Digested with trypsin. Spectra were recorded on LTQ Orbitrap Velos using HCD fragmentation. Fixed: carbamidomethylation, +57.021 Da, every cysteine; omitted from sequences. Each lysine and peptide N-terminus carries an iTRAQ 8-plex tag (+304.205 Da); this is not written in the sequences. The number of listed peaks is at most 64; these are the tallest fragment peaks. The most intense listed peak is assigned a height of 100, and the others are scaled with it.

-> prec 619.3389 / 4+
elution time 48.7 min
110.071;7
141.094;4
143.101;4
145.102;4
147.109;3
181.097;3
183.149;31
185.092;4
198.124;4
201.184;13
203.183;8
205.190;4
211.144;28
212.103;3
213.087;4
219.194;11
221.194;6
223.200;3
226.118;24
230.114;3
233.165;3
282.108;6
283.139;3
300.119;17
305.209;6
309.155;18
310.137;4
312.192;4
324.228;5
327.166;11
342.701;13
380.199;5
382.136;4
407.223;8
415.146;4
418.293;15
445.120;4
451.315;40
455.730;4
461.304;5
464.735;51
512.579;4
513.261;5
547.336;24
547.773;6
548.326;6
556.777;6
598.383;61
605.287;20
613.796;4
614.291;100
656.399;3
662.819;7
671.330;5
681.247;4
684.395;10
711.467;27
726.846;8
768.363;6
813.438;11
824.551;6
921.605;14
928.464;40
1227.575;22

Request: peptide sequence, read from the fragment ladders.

The 4+ precursor at m/z 619.3389 corresponds to a neutral mass of 2473.326 Da.

Start at 19.018 (water plus a proton) and follow the y series from the C-terminus:
y1 451.315: +432.297 = K(+304.21)
y2 598.383: +147.068 = F
y3 711.467: +113.084 = L/I
y4 824.551: +113.084 = L/I
y5 921.605: +97.054 = P
From the last y ion up to MH+: 1552.73 = an open gap

Reading the b ions from the N-terminus, with a proton (1.007) as the start:
b1 418.293: +417.286 = L/I with the terminal +304.21
b2 547.336: +129.043 = E
b3 684.395: +137.059 = H
b4 813.438: +129.043 = E
b5 928.464: +115.026 = D
b 1227.575: +299.111 = an open gap

Joining the ladders at b 1227.575 and y 921.605: 326.16 = an open gap

Result: LEHED(299.111 Da)(326.16 Da)PLLFK, incomplete where a mass is shown. L = Leu or Ile.

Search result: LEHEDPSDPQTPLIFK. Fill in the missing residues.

The gap of 299.111 is PSD, calculated 299.112.
The gap of 326.16 is PQT, calculated 326.159.
The peptide's calculated mass is 2473.331 Da.

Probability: 99%
Annotation:
| m/z | ion |
|---|---|
| 110.07 | imm. H |
| 183.15 | internal PL-CO |
| 185.09 | internal PS |
| 198.12 | internal PQ-CO |
| 211.14 | internal PL |
| 212.10 | internal QT-H2O |
| 213.09 | internal DP |
| 226.12 | internal PQ |
| 230.11 | internal QT |
| 282.11 | internal DPS-H2O |
| 300.12 | internal DPS |
| 305.21 | whole tag |
| 309.16 | internal PQT-H2O |
| 312.19 | internal TPL |
| 324.23 | internal PLI |
| 327.17 | internal PQT |
| 342.70 | b3(2+) |
| 382.14 | internal HED |
| 407.22 | b4(2+) |
| 415.15 | internal DPSD |
| 418.29 | b1 |
| 451.32 | y1 |
| 455.73 | b5-H2O(2+) |
| 461.30 | y5(2+) |
| 464.74 | b5(2+) |
| 513.26 | b6(2+) |
| 547.34 | b2 |
| 547.77 | b7-H2O(2+) |
| 556.78 | b7(2+) |
| 598.38 | y2 |
| 605.29 | b8-H2O(2+) |
| 614.29 | b8(2+) |
| 656.40 | a3 |
| 662.82 | b9(2+) |
| 684.40 | b3 |
| 711.47 | y3 |
| 726.85 | b10(2+) |
| 768.36 | b11-H2O(2+) |
| 813.44 | b4 |
| 824.55 | y4 |
| 921.61 | y5 |
| 928.46 | b5 |
| 1227.58 | b8 |